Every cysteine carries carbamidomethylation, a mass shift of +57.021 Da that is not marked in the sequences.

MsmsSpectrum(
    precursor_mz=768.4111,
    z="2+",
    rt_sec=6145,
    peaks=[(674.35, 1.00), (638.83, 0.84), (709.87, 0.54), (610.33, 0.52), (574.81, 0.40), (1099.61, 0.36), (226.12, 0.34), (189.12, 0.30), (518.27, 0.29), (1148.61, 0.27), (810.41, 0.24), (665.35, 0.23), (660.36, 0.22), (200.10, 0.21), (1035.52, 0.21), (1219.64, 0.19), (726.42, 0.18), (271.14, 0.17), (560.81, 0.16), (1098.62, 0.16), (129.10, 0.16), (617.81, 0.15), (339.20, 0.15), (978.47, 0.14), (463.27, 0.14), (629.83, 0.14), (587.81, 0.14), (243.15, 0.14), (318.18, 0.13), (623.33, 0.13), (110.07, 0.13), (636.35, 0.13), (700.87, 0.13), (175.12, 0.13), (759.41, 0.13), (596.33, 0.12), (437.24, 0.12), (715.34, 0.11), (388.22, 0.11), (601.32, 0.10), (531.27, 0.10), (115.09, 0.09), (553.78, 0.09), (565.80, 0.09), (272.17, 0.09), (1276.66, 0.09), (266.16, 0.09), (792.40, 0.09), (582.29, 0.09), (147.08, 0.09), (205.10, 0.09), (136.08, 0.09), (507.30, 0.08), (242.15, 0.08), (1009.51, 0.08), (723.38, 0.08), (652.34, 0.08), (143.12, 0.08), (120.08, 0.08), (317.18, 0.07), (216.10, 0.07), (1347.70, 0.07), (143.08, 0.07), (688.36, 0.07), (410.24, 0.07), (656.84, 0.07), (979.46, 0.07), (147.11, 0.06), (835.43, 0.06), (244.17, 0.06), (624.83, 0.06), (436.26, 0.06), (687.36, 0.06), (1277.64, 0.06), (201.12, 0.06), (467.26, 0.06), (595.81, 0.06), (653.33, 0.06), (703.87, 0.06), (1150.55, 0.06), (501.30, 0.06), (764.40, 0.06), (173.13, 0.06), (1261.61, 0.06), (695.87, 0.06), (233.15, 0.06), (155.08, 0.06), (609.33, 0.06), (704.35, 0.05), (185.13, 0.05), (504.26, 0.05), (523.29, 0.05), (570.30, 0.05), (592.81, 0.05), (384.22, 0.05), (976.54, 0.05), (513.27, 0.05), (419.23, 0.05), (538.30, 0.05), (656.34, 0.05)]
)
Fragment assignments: [(189.12, "y2+"), (317.18, "y4+"), (388.22, "y5+"), (501.30, "y6+"), (726.42, "y8+"), (266.16, "b2+"), (436.26, "b4+"), (507.30, "b5+"), (636.35, "b6+"), (723.38, "b7+"), (810.41, "b8+"), (1035.52, "b10+"), (518.27, "b10++"), (1148.61, "b11+"), (574.81, "b11++"), (1219.64, "b12+"), (610.33, "b12++"), (1276.66, "b13+"), (638.83, "b13++"), (1347.70, "b14+"), (674.35, "b14++"), (709.87, "b15++"), (242.15, "y3-H2O+"), (792.40, "b8-H2O+"), (565.80, "b11-H2O++"), (601.32, "b12-H2O++"), (629.83, "b13-H2O++"), (665.35, "b14-H2O++"), (700.87, "b15-H2O++"), (759.41, "precursor-H2O++"), (115.09, "AA-CO internal"), (143.08, "AA internal"), (185.13, "LA internal"), (200.10, "AGA internal"), (226.12, "PQ internal"), (271.14, "AGAA internal"), (339.20, "PQL internal"), (410.24, "PQLA internal"), (467.26, "PQLAG internal"), (538.30, "PQLAGA internal"), (110.07, "Imm-H")]
Sequence: HKGLAESSPQLAGAAV (prob. 99%)
PTMs: none
Monoisotopic mass: 1534.8104 Da
Precursor error: -1.8 ppm
Intensity explained: 61%
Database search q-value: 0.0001

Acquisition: The proteins underwent trypsin digestion. Instrument used: Q Exactive. Fragmentation used: HCD.